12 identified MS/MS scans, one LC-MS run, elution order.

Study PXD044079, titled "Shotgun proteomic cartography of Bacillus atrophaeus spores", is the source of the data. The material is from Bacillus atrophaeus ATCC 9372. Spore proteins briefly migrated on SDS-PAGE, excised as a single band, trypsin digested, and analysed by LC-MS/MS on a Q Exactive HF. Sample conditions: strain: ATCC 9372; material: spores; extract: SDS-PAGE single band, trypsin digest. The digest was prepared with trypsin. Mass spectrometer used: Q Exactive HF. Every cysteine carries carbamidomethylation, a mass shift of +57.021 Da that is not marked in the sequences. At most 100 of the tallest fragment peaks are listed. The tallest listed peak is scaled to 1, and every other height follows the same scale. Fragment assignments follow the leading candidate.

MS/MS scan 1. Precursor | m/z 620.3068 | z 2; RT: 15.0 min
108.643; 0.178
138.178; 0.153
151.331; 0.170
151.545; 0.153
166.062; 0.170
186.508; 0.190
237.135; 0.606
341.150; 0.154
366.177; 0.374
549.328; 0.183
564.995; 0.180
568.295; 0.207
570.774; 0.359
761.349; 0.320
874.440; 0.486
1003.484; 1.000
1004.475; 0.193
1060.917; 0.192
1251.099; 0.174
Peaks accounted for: 237.135 b2, 366.177 b3, 570.774 y10++, 761.349 y7, 874.440 y8, 1003.484 y9
Proposed sequence: VHELSGGEQQR, probability 0.90
PTMs: none | Formula: C50H82N18O19 | Error: -1.1 ppm | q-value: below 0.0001 | Species: Bacillus atrophaeus

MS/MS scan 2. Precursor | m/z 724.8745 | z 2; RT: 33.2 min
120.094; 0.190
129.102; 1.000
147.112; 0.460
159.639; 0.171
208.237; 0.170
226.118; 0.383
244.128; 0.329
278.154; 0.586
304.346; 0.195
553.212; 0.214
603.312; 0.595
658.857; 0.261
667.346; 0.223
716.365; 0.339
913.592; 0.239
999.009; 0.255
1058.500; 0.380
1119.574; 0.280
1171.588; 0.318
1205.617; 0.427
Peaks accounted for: 129.102 y1-H2O, 147.112 y1, 226.118 b2-H2O, 244.128 b2, 278.154 y2, 603.312 y10++, 716.365 parent-NH3++, 1058.500 b9, 1171.588 b10, 1205.617 y10
Proposed sequence: DKSEQLNKDIMK, probability 0.90
PTMs: none | Formula: C60H105N17O22S | Error: +0.3 ppm | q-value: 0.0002 | Species: Bacillus atrophaeus

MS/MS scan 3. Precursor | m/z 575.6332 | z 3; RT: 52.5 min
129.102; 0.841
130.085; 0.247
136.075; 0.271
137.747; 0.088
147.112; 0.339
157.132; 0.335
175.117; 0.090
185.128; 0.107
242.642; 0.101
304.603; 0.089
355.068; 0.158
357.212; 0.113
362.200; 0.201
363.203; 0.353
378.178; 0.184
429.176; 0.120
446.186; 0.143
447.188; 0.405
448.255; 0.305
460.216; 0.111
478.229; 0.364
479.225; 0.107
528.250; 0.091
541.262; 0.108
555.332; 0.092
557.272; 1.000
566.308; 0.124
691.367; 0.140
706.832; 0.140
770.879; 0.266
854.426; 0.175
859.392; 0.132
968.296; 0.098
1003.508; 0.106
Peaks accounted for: 129.102 y1-H2O, 130.085 y1-NH3, 136.075 imm(Y), 147.112 y1, 157.132 a2, 185.128 b2, 357.212 int(IKD), 448.255 y4, 691.367 y6, 706.832 y12++, 770.879 y13++, 854.426 y7
Proposed sequence: AIKDISDQYDKPGFK, probability 0.90
PTMs: none | Formula: C78H121N19O25 | Error: -0.2 ppm | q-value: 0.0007 | Species: Bacillus atrophaeus

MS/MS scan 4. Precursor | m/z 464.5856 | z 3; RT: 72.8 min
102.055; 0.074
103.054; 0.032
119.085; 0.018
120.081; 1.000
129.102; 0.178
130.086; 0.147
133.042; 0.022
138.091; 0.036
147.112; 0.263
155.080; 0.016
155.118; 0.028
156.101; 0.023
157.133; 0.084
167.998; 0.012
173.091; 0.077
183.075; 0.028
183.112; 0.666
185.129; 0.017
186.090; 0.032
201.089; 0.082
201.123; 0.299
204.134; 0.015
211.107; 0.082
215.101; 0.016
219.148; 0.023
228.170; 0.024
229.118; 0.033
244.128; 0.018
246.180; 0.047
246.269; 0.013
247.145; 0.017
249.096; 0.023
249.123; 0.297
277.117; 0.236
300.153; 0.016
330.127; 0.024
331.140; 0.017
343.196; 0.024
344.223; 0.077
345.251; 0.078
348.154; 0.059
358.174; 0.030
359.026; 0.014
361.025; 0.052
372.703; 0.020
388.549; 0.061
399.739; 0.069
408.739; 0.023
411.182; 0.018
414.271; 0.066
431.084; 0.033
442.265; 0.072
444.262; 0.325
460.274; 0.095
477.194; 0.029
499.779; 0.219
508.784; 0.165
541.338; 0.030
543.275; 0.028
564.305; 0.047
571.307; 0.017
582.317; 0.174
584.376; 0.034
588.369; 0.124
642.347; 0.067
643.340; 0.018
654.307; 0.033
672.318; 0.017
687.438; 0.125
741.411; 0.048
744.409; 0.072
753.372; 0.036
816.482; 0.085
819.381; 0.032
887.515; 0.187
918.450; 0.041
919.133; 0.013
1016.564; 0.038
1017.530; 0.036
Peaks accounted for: 102.055 a1, 120.081 imm(F), 129.102 y1-H2O, 130.086 y1-NH3, 147.112 y1, 173.091 int(EA-CO), 183.075 int(EA-H2O), 201.089 int(EA), 201.123 a2, 211.107 b2-H2O, 215.101 int(DV), 219.148 int(VF-CO), 228.170 y2-H2O, 229.118 b2, 244.128 int(KD), 246.180 y2, 247.145 int(VF), 249.123 int(FE-CO), 277.117 int(FE), 300.153 int(AEV), 330.127 int(EAE), 343.196 int(VKD), 344.223 y6++, 345.251 y3, 348.154 int(FEA), 358.174 b3-H2O, 388.549 y10+++, 399.739 y7-H2O++, 408.739 y7++, 442.265 y4-H2O, 444.262 y8++, 460.274 y4, 477.194 int(FEAE), 499.779 y9-H2O++, 508.784 y9++, 582.317 y10++, 588.369 y5, 687.438 y6, 816.482 y7, 887.515 y8, 1016.564 y9
Proposed sequence: EVFEAEVKDVVK, probability 0.99
PTMs: none | Formula: C63H102N14O21 | Error: +0.4 ppm | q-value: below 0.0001 | Species: Bacillus atrophaeus

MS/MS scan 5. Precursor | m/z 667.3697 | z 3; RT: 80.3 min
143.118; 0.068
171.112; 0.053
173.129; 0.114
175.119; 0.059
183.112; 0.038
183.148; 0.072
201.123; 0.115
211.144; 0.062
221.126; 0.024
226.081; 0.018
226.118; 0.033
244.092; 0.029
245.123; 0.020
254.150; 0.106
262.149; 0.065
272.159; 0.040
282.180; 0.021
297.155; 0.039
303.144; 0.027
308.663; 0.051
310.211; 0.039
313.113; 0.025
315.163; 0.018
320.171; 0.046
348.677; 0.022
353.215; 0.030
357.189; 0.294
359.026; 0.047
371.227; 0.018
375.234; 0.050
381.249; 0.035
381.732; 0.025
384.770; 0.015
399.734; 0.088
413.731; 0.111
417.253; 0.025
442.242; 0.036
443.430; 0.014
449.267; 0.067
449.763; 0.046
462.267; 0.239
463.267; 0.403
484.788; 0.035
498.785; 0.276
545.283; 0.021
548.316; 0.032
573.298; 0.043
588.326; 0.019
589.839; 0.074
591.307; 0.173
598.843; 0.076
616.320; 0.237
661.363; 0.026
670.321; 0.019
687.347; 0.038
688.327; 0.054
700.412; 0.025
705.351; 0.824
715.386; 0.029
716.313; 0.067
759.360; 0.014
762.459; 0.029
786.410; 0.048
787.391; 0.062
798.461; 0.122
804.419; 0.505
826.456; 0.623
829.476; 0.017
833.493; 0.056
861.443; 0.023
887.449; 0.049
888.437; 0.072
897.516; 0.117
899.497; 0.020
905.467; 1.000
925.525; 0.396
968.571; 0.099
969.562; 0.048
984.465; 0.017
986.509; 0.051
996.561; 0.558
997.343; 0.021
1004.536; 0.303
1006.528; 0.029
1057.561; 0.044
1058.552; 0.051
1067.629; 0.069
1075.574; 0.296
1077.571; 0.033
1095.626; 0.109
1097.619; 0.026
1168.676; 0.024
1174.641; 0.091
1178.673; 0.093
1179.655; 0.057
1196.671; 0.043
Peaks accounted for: 143.118 int(VA-CO), 171.112 int(VA), 173.129 int(VT-CO), 175.119 y1, 183.112 int(VT-H2O), 183.148 int(PI-CO), 201.123 int(VT), 211.144 int(PI), 226.081 int(NE-H2O), 226.118 int(PQ), 244.092 int(NE), 245.123 y2-NH3, 254.150 int(AVT-H2O), 262.149 y2, 272.159 int(AVT), 282.180 int(API), 297.155 int(PQA), 303.144 b2-NH3, 308.663 b5++, 310.211 int(PIV), 315.163 int(TVN), 320.171 b2, 348.677 b6-NH3++, 357.189 b6++, 371.227 int(VAVT), 375.234 y3, 381.249 int(APIV), 413.731 b7++, 462.267 y4, 463.267 b8++, 498.785 b9++, 545.283 b4, 548.316 b10++, 573.298 y5-H2O, 588.326 a5, 589.839 b11-H2O++, 591.307 y5, 598.843 b11++, 616.320 b5, 661.363 parent-H2O+++, 687.347 y6-H2O, 688.327 y6-NH3, 705.351 y6, 786.410 y7-H2O, 787.391 y7-NH3, 798.461 a7, 804.419 y7, 826.456 b7, 887.449 y8-H2O, 888.437 y8-NH3, 905.467 y8, 925.525 b8, 968.571 a9, 996.561 b9, 1004.536 y9, 1057.561 y10-H2O, 1058.552 y10-NH3, 1067.629 a10, 1075.574 y10, 1095.626 b10, 1168.676 a11, 1174.641 y11, 1178.673 b11-H2O, 1179.655 b11-NH3, 1196.671 b11
Proposed sequence: YRPQAPIVAVTVNESISR, probability 0.99
PTMs: none | Formula: C88H146N26O27 | Error: +1.1 ppm | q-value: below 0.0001 | Species: Bacillus atrophaeus

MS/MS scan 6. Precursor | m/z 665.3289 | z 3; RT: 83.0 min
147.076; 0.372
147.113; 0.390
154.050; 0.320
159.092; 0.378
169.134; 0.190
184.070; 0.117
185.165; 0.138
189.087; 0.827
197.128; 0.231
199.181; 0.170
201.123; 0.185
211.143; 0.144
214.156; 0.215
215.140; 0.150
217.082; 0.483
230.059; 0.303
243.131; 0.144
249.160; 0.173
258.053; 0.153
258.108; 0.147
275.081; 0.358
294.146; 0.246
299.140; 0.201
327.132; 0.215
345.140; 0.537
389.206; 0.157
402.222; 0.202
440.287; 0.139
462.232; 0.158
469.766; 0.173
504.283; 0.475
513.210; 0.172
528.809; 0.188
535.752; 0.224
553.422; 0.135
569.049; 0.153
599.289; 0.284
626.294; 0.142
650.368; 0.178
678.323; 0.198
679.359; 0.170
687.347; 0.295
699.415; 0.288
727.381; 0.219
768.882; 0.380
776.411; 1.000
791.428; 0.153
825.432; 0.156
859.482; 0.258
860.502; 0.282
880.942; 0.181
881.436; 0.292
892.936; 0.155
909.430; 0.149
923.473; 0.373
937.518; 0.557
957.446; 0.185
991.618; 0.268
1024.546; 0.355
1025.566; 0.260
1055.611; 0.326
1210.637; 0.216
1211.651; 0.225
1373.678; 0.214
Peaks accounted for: 147.113 y1, 159.092 imm(W), 189.087 a2, 217.082 b2, 327.132 b3-H2O, 345.140 b3, 462.232 y3, 513.210 int(YYW), 599.289 y4, 626.294 int(IYYW), 687.347 y10++, 727.381 y5, 768.882 y11++, 825.432 y12++, 880.942 y13-NH3++, 881.436 y13-NH3++ isotope, 937.518 y7, 1024.546 y8, 1210.637 y9, 1373.678 y10
Proposed sequence: SEQIYYWSPIKHWEK, probability 0.99
PTMs: none | Formula: C96H132N22O25 | Error: -4.3 ppm | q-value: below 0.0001 | Species: Bacillus atrophaeus

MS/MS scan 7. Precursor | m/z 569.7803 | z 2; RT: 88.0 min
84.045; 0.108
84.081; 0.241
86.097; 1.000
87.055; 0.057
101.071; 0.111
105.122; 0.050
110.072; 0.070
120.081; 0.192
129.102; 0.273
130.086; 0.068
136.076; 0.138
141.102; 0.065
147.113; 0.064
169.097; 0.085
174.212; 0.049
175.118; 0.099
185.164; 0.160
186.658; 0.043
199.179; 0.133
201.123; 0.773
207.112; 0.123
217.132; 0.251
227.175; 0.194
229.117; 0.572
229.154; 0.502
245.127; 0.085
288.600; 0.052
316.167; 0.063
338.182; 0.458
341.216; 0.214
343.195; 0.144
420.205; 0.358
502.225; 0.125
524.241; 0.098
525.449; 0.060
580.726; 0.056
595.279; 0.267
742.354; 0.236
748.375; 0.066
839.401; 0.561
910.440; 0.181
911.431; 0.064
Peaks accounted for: 86.097 imm(L/I), 120.081 imm(F), 136.076 imm(Y), 141.102 int(AP-CO), 169.097 int(AP), 175.118 y1, 201.123 a2, 217.132 int(PF-CO), 229.117 b2, 245.127 int(PF), 316.167 int(APF), 338.182 y2, 420.205 y7++, 502.225 int(PFAAD), 524.241 y4, 595.279 y5, 742.354 y6, 839.401 y7, 910.440 y8
Proposed sequence: DIAPFAADYR, probability 0.99
PTMs: none | Formula: C52H75N13O16 | Error: +0.5 ppm | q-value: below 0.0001 | Species: Bacillus atrophaeus

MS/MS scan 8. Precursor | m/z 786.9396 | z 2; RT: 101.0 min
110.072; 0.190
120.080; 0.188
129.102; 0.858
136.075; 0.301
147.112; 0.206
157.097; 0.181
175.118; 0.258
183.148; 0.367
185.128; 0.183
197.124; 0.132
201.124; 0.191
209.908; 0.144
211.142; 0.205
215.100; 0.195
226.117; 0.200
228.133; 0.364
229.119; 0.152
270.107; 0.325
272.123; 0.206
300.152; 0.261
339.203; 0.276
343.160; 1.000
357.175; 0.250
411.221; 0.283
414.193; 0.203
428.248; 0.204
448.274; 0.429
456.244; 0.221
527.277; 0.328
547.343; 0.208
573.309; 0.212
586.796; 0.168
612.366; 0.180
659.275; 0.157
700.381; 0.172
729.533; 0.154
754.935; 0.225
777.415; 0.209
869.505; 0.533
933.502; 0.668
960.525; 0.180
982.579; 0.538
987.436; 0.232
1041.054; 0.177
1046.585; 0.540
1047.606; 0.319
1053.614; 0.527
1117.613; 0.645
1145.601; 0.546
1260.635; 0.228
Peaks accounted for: 129.102 y1-H2O, 147.112 y1, 228.133 b3, 272.123 int(GVD), 300.152 int(DIA), 339.203 int(PAAV), 343.160 b4, 428.248 a5, 448.274 y4, 456.244 b5, 527.277 b6, 547.343 y5, 754.935 parent-CH4SO++, 869.505 y9-CH4SO, 933.502 y9, 1046.585 y10, 1117.613 y11
Proposed sequence: AGVDIALM[+15.9949]PAAVTSLK, probability 0.99
PTMs: oxidation on M8 | Formula: C69H121N17O22S | Error: +3.4 ppm | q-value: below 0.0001 | Species: Bacillus atrophaeus

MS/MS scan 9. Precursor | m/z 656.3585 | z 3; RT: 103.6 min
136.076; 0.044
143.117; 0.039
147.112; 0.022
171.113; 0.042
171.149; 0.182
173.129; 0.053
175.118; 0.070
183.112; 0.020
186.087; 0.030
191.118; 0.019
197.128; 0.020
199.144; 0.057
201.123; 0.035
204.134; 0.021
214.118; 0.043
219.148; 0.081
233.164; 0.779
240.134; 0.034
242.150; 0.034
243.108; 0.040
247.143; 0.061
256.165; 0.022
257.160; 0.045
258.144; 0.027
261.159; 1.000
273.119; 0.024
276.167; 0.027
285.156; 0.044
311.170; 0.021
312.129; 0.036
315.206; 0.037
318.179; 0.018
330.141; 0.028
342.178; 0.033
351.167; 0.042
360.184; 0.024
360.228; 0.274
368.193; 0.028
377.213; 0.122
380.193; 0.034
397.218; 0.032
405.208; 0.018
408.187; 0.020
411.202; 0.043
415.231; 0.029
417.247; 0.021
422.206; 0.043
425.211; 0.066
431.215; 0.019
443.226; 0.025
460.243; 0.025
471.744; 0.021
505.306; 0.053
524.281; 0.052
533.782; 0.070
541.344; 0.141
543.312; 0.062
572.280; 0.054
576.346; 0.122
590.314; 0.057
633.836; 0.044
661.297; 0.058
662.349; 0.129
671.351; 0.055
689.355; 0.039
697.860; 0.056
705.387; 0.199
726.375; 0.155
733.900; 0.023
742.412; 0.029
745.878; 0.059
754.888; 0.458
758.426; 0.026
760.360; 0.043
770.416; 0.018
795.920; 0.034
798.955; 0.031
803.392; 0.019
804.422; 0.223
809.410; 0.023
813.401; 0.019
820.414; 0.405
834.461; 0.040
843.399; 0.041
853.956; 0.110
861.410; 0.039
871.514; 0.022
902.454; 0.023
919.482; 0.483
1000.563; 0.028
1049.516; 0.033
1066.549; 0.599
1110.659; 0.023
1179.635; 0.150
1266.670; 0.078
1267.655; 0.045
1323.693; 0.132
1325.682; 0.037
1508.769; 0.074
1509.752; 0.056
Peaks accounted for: 171.149 int(VV-CO), 173.129 int(SL-CO), 175.118 y1, 183.112 int(SL-H2O), 186.087 int(GGA), 199.144 int(VV), 201.123 int(SL), 214.118 int(VGG), 219.148 int(FV-CO), 233.164 a2, 240.134 int(GSL-H2O), 243.108 int(GGAG), 247.143 int(FV), 256.165 int(VVG), 258.144 int(GSL), 261.159 b2, 273.119 int(GAGS), 276.167 y2, 285.156 int(VGGA), 360.184 y3-NH3, 360.228 b3, 377.213 y3, 460.243 y8++, 505.306 y4, 533.782 y9++, 576.346 y5, 590.314 y10++, 633.836 y11++, 662.349 y12++, 689.355 y13-NH3++, 697.860 y13++, 705.387 y6, 726.375 y14++, 745.878 y15-H2O++, 754.888 y15++, 770.416 b9-H2O, 795.920 b16++, 803.392 y7-NH3, 804.422 y16++, 820.414 y7, 853.956 y17++, 902.454 y8-NH3, 919.482 y8, 1049.516 y9-NH3, 1066.549 y9, 1179.635 y10, 1266.670 y11, 1323.693 y12, 1508.769 y15
Proposed sequence: LFVVGGAGSLFVDEAKTTR, probability 0.99
PTMs: none | Formula: C89H143N23O27 | Error: +0.7 ppm | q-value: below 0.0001 | Species: Bacillus atrophaeus

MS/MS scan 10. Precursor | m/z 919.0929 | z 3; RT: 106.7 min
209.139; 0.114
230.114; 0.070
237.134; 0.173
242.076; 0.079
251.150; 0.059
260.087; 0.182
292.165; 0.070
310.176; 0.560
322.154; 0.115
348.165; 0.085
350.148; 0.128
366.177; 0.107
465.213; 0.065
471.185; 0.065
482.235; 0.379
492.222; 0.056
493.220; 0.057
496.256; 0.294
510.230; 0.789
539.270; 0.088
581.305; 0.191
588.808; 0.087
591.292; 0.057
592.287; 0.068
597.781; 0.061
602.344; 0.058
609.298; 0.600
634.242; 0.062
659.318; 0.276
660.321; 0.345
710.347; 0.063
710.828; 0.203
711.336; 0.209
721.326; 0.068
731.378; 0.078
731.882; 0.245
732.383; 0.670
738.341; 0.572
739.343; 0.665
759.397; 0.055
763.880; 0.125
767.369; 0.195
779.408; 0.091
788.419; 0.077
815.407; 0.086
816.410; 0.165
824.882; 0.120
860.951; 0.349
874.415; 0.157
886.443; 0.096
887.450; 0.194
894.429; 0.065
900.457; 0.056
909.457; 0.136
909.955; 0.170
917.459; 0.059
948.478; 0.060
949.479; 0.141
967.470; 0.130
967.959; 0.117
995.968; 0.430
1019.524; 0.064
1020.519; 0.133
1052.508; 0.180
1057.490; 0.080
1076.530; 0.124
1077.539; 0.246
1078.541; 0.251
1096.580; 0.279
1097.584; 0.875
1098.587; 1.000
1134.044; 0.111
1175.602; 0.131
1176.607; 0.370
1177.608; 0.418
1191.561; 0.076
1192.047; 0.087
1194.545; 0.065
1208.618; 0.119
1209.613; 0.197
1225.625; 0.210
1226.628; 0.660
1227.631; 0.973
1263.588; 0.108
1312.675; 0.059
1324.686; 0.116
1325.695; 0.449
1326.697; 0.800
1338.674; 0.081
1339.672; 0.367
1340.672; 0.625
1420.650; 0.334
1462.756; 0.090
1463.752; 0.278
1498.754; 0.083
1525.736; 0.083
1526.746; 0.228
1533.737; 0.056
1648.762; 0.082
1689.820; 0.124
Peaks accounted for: 230.114 b3, 471.185 b6-H2O, 597.781 y9++, 634.242 b7-H2O, 710.828 y11++, 711.336 y11++ isotope, 767.369 y12++, 779.408 y6, 824.882 y13++, 874.415 y14++, 894.429 y7, 967.470 y15++, 995.968 y16++, 1052.508 y17++, 1057.490 y8, 1134.044 y18++, 1191.561 y19++, 1194.545 y9, 1263.588 y21++, 1420.650 y11, 1533.737 y12, 1648.762 y13
Proposed sequence: TGAGSDYLGWVDLPEHYDKEEFAR, probability 0.90
PTMs: none | Formula: C124H175N31O41 | Error: +0.3 ppm | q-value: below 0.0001 | Species: Bacillus atrophaeus

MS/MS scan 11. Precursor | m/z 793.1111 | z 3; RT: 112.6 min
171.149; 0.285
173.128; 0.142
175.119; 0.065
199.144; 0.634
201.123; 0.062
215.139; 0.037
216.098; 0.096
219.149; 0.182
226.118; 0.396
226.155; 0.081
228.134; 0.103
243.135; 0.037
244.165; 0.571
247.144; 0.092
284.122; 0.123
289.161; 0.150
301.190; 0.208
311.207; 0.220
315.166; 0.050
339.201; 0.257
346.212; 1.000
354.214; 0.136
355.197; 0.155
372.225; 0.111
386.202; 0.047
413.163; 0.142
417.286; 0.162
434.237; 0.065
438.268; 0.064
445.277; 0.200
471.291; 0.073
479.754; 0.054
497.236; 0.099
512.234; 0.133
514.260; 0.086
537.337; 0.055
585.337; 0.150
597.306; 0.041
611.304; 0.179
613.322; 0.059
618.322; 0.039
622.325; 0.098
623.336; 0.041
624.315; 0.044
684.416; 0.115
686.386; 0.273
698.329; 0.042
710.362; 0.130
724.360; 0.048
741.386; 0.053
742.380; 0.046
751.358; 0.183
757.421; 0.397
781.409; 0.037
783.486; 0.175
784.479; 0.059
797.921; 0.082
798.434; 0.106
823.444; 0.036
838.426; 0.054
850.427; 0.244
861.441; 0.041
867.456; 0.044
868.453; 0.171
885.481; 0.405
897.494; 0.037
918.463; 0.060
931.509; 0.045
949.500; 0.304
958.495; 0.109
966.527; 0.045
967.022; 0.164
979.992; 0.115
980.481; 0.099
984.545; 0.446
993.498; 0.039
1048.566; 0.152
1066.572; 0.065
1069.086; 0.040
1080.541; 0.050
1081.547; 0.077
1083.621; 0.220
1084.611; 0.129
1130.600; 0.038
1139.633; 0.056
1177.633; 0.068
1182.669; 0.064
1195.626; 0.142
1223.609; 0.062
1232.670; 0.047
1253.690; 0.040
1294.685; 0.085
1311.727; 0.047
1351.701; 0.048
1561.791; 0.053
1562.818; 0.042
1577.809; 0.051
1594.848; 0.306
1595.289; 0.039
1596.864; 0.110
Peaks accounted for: 171.149 a2, 199.144 b2, 216.098 int(TN), 219.149 int(VF-CO), 226.118 int(QP), 226.155 y2-H2O, 228.134 int(VQ), 244.165 y2, 247.144 int(VF), 284.122 int(PGE), 315.166 int(TNV), 339.201 int(PGAL), 346.212 b3, 354.214 y3-H2O, 355.197 y3-NH3, 372.225 y3, 386.202 int(ATNV), 413.163 int(PGEE), 417.286 a4, 434.237 y8-H2O++, 445.277 b4, 471.291 y4, 512.234 int(PGEEV), 585.337 y5, 611.304 int(PGEEVV), 686.386 y6, 757.421 y7, 783.486 b8, 797.921 y15++, 867.456 y8-H2O, 868.453 y8-NH3, 885.481 y8, 958.495 y19-NH3++, 966.527 y9-H2O, 967.022 y19++, 984.545 y9, 1048.566 b11-H2O, 1066.572 b11, 1083.621 y10, 1130.600 y22-H2O++, 1139.633 y22++, 1177.633 b12-H2O, 1182.669 y11, 1195.626 b12, 1294.685 b13, 1311.727 y12, 1577.809 y15-NH3, 1594.848 y15
Proposed sequence: VVFVPGALPGEEVVVQATNVQPK, probability 0.99
PTMs: none | Formula: C109H177N27O32 | Error: +2.6 ppm | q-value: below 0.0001 | Species: Bacillus atrophaeus

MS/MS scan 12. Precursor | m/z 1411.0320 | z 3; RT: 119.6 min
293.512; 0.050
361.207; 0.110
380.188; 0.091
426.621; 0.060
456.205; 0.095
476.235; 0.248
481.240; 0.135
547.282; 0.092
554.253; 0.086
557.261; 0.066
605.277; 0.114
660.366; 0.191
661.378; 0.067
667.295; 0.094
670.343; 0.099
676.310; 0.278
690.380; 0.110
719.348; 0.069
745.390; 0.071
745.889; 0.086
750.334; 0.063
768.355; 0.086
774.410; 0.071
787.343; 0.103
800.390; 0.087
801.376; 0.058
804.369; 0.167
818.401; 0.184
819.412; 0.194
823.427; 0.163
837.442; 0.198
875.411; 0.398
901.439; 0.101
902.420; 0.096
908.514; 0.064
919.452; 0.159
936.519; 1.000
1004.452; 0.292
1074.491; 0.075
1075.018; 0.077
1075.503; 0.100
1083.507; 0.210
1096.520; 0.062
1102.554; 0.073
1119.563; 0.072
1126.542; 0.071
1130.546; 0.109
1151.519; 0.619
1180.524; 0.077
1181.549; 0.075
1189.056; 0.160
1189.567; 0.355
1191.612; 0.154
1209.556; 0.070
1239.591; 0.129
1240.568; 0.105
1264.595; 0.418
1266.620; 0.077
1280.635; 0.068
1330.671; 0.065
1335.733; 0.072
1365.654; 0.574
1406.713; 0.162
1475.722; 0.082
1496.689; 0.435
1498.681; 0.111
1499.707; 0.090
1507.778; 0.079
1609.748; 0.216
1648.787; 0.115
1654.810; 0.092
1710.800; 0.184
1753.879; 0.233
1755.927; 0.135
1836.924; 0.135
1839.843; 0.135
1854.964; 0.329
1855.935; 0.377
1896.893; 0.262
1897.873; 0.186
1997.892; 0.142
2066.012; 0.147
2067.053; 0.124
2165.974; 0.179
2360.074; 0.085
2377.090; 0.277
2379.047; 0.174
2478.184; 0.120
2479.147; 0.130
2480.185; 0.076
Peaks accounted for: 361.207 y3, 456.205 int(PATGE), 476.235 y4, 481.240 int(PNPAT), 605.277 y5, 676.310 y6, 690.380 b6, 745.390 b15-H2O++, 745.889 b15-NH3++, 787.343 y7-NH3, 804.369 y7, 819.412 b16-NH3++, 837.442 b7, 875.411 y8, 936.519 b8, 1004.452 y9, 1074.491 y20-H2O++, 1075.018 y20-NH3++, 1083.507 y20++, 1151.519 y10, 1189.056 y22++, 1189.567 y22++ isotope, 1239.591 y23++, 1264.595 y11, 1280.635 y24-NH3++, 1365.654 y12, 1406.713 b14, 1475.722 b29-NH3++, 1496.689 y13, 1507.778 b15, 1609.748 y14, 1710.800 y15, 1836.924 b18-H2O, 1839.843 y16, 1854.964 b18, 1896.893 y17, 2360.074 y22-NH3, 2377.090 y22, 2478.184 y23
Proposed sequence: LYIDGKFVPSASGATFVTPNPATGETLMTLFEAQAEDVDK, probability 0.99
PTMs: none | Formula: C190H292N44O63S | Error: +0.5 ppm | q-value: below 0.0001 | Species: Bacillus atrophaeus